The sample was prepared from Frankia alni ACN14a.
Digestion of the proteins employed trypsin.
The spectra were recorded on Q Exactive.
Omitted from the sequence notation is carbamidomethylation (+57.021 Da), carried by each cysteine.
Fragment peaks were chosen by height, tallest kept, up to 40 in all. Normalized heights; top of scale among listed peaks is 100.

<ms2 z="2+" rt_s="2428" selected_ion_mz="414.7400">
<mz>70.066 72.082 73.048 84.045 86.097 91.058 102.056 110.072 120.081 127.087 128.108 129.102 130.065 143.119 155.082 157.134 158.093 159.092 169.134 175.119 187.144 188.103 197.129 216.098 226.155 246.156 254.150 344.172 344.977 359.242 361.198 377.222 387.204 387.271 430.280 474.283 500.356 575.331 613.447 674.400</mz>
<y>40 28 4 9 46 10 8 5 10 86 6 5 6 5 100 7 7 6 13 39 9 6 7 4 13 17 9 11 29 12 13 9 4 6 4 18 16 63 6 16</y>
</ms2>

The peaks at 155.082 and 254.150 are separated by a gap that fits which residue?
Taking the difference yields 99.068, in agreement with valine (V), residue mass 99.068.

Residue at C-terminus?
Arginine [R].

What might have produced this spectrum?
1. GPVTLWR	firm

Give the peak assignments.
imm(P) (70.07) | imm(V) (72.08) | imm(L/I) (86.10) | a2 (127.09) | b2 (155.08) | y1-NH3 (158.09) | imm(W) (159.09) | internal PV-CO (169.13) | y1 (175.12) | internal PV (197.13) | a3 (226.16) | b3 (254.15) | y2-NH3 (344.17) | y2 (361.20) | y6-H2O^2 (377.22) | y3 (474.28) | y4 (575.33) | y5 (674.40)